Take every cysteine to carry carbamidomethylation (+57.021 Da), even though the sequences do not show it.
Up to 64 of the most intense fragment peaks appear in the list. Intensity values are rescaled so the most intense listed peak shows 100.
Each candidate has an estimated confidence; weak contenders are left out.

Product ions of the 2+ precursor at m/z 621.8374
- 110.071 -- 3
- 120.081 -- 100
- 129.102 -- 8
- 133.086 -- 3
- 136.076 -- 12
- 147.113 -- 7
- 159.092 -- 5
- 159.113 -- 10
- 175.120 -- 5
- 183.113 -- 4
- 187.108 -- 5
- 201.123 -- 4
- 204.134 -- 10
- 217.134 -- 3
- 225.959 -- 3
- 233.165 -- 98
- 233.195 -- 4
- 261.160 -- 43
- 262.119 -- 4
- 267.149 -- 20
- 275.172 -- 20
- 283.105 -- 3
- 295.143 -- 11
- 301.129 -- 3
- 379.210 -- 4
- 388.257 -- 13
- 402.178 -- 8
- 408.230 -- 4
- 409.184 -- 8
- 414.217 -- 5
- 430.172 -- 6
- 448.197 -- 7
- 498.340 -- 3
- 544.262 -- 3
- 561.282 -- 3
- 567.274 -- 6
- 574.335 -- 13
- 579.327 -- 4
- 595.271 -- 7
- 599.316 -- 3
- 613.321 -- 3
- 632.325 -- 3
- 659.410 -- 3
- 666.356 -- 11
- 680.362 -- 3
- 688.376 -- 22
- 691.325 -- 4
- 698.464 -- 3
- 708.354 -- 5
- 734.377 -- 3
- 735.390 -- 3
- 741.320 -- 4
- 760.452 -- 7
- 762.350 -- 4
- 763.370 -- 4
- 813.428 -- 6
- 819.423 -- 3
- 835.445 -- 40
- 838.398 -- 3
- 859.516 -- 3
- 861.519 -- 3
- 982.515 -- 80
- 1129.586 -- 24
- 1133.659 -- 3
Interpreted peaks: 120.081 immonium F, 233.165 a2, 982.515 y8, 261.160 b2, 835.445 y7, 1129.586 y9, 688.376 y6, 267.149 internal FF-CO, 275.172 y3, 574.335 y5, 388.257 y4, 295.143 internal FF, 204.134 y2, 129.102 y1-H2O, 595.271 internal FFNW, 448.197 internal FNW, 147.113 y1, 159.092 immonium W, 414.217 internal NWL, 187.108 y2-NH3, 408.230 b3, 262.119 internal FN, 613.321 precursor-NH3²⁺, 301.129 internal NW, 838.398 b6-NH3, 561.282 internal FNWL
Putative peptide: IFFFNWLAGK
Conf.: 99%
Runners-up: none
PTMs: none | Molecular formula: C65H87N13O12 | Theoretical neutral mass: 1241.6597 Da | Mass error: +0.4 ppm | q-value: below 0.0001 | Precursor neutral mass: 1241.660 Da | Residues whose order the peaks leave open: none

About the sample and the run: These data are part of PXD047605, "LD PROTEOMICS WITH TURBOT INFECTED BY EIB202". Sampled organism(s): Scophthalmus maximus. Digested with trypsin. Instrument: Q Exactive HF; fragmentation: HCD.